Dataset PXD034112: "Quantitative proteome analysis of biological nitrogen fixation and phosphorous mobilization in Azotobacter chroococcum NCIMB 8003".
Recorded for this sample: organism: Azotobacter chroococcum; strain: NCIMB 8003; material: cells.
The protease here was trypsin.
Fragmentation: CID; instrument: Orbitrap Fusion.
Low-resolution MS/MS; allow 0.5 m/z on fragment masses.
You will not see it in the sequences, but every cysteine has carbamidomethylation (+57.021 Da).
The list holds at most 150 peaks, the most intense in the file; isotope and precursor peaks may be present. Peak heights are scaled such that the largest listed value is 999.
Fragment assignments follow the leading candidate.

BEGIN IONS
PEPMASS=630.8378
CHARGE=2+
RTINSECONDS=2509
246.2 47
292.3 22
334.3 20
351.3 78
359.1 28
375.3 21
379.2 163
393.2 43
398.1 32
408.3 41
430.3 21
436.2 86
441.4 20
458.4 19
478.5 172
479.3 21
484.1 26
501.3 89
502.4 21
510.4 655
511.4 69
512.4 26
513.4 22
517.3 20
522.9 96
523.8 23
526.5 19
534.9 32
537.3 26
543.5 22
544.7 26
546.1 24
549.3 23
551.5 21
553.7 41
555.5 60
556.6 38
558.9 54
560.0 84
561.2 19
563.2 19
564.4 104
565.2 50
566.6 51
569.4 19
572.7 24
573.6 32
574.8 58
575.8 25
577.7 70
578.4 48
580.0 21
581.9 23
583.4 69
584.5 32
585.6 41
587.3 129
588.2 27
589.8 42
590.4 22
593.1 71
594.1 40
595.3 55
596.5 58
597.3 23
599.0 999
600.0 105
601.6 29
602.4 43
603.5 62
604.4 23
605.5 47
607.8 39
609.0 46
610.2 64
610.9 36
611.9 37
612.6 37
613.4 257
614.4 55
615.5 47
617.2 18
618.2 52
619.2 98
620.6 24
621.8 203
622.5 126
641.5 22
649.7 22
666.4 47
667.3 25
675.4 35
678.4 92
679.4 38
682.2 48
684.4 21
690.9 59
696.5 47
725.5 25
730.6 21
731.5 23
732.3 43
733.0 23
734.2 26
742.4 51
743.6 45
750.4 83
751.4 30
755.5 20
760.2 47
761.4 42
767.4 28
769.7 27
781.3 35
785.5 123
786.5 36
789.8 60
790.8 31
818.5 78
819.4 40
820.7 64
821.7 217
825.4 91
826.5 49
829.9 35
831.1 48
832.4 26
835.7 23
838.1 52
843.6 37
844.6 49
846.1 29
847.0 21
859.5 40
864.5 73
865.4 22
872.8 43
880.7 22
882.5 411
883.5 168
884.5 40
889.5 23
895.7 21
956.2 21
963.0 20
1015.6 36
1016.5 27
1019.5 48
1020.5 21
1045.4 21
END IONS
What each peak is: 246.2 y2 +AR, 430.3 y4 +AL, 678.4 y6 +TM[+15.9949], 825.4 y7 +F, 882.5 y8 +G, 1019.5 y9 +H, 510.4 y9^2, 379.2 b4, 436.2 b5 +G, 583.4 b6 +F, 684.4 b7 +T, 1015.6 b10 +M[+15.9949]AL, 864.5 y8-H2O, 501.3 y9-H2O^2, 666.4 b7-H2O, 351.3 a4, 621.8 p-H2O^2, 584.5 b6+i, 667.3 b7-H2O+i, 679.4 y6+i, 826.5 y7+i, 883.5 y8+i, 1016.5 b10+i, 1020.5 y9+i
Best hit: AGIHGFTM[+15.9949]ALAR (confident, 99%)
Calculated mass: 1259.6445 Da; Precursor error: +13.1 ppm; Bonds covered: 7 of 11; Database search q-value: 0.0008; Neutral mass: 1259.661 Da; Residues whose order the peaks leave open: A1-I3, A9-L10, A11-R12